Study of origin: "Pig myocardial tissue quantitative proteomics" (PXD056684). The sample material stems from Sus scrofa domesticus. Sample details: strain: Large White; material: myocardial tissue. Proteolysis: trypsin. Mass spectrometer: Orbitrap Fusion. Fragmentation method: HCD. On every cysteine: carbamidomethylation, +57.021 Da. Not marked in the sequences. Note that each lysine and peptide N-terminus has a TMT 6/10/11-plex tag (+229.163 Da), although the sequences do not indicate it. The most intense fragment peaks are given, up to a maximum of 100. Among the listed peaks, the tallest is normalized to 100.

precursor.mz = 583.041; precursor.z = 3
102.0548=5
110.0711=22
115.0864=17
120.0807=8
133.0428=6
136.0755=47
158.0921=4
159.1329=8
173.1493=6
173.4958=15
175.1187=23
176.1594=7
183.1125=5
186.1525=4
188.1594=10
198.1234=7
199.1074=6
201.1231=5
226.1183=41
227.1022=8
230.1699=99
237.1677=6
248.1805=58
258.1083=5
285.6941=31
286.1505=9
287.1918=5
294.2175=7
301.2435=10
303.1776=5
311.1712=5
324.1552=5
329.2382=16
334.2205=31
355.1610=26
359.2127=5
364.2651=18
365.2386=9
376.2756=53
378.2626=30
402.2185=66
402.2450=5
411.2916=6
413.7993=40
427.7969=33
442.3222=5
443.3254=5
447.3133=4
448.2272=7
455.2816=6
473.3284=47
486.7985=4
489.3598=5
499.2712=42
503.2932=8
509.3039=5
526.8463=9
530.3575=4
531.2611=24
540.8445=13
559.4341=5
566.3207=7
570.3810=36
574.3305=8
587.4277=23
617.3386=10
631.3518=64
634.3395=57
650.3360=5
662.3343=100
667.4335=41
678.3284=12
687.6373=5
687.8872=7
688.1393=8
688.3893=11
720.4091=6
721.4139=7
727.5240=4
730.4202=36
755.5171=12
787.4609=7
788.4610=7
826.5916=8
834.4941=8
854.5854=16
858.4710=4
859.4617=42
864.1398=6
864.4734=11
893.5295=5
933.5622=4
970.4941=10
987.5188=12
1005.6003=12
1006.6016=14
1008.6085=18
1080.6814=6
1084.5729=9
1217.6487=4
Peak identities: 102.0548 [Imm-E], 230.1699 [whole tag], 237.1677 [y(2)++], 285.6941 [y(3)++], 294.2175 [b(1)++], 324.1552 [int PEP], 334.2205 [y(4)++], 376.2756 [y(1)+], 378.2626 [b(3)++], 427.7969 [b(4)++], 473.3284 [y(2)+], 540.8445 [b(6)++], 559.4341 [a(1)+], 570.3810 [y(3)+], 587.4277 [b(1)+], 667.4335 [y(4)+], 727.5240 [a(3)+], 755.5171 [b(3)+], 826.5916 [a(4)+], 854.5854 [b(4)+], 893.5295 [y(6)+], 1080.6814 [b(6)+]
Best hit: KPAVPEPPPK (99%)
Modifications: only the fixed ones
Formula: C74[13C]12H142N15[15N]3O19
Bond coverage: 7 of 9
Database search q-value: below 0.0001
Neutral mass: 1746.101 Da
Residues whose order the peaks leave open: P2-A3, P5-E6